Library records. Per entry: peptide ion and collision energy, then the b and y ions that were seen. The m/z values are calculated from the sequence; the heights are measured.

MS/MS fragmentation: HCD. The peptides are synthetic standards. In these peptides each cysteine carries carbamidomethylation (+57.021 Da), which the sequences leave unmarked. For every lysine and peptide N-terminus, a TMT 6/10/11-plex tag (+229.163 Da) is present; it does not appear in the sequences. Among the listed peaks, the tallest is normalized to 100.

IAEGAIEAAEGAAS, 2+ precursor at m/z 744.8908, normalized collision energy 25
177.087 20% y2; 248.124 4% y3; 305.146 20% y4; 343.254 16% b1;
414.291 8% b2; 434.188 16% y5; 505.225 8% y6; 543.334 8% b3;
576.262 4% y7; 671.393 40% b5; 784.477 88% b6; 913.519 84% b7;
984.556 100% b8; 1055.593 64% b9; 1184.636 40% b10; 1241.657 12% b11;
1312.695 12% b12

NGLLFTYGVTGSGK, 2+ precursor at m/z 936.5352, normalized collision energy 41
344.213 34% b1; 376.276 55% y1; 401.235 77% b2; 433.297 24% y2;
514.319 100% b3; 520.329 14% y3; 577.351 26% y4; 627.403 62% b4;
678.398 33% y5; 774.471 27% b5; 777.467 7% y6; 834.488 23% y7;
875.519 16% b6; 997.552 13% y8; 1038.582 6% b7; 1095.604 10% b8;
1098.599 8% y9; 1194.672 3% b9; 1245.668 5% y10; 1358.752 2% y11

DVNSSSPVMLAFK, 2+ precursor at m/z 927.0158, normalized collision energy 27
345.197 64% b1; 376.276 84% y1; 444.266 57% b2; 517.817 2% y7++;
523.344 82% y2; 558.308 45% b3; 594.381 77% y3; 645.341 40% b4;
707.465 36% y4; 732.373 42% b5; 819.405 100% b6; 838.506 43% y5;
937.574 6% y6; 1015.526 44% b8; 1034.627 96% y7; 1121.659 37% y8;
1146.566 40% b9; 1208.691 25% y9; 1259.650 34% b10; 1295.723 25% y10;
1330.687 39% b11; 1409.766 33% y11; 1477.756 23% b12; 1508.834 19% y12

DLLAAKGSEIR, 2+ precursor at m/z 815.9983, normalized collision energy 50
175.119 36% y1; 288.203 27% y2; 345.197 100% b1; 417.246 2% y3;
458.281 39% b2; 504.278 1% y4; 561.299 4% y5; 571.365 26% b3;
642.402 18% b4; 713.440 6% b5; 989.594 1% y7; 1060.631 1% y8;
1173.715 1% y9

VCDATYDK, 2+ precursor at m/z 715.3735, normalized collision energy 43
329.239 44% b1; 376.276 96% y1; 489.269 19% b2; 491.303 19% y2;
604.296 100% b3; 654.366 15% y3; 675.333 24% b4; 755.414 11% y4;
776.381 18% b5; 826.451 25% y5; 939.444 6% b6; 941.478 5% y6;
1054.471 19% b7; 1101.508 11% y7

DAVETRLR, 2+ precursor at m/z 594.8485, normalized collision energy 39
175.119 97% y1; 273.180 7% y4++; 288.203 26% y2; 345.197 100% b1;
416.234 25% b2; 422.754 69% y7++; 451.251 36% b6++; 507.793 13% b7++;
515.303 34% b3; 545.352 35% y4; 644.345 63% b4; 674.394 7% y5;
745.393 11% b5; 773.463 5% y6; 844.500 40% y7; 901.494 12% b6

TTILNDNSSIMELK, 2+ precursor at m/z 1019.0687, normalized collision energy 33
331.218 43% b1; 376.276 100% y1; 432.266 57% b2; 489.360 71% y2;
545.350 86% b3; 618.402 43% y3; 658.434 57% b4; 749.443 43% y4;
772.477 29% b5; 862.527 14% y5; 887.504 71% b6; 949.559 14% y6;
1001.547 29% b7; 1036.591 14% y7; 1150.634 43% y8; 1265.661 14% y9;
1379.704 29% y10; 1492.788 14% y11

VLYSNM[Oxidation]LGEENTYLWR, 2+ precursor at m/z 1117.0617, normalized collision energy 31
175.119 38% y1; 329.239 100% b1; 361.198 15% y2; 442.323 90% b2;
474.282 7% y3; 605.386 68% b3; 637.346 8% y4; 692.418 21% b4;
738.393 19% y5; 806.461 21% b5; 852.436 26% y6; 953.496 23% b6;
981.479 25% y7; 1066.580 20% b7; 1110.521 17% y8; 1167.543 46% y9;
1252.645 7% b9; 1280.627 28% y10; 1541.705 6% y12; 1628.737 21% y13;
1791.801 22% y14; 1904.885 19% y15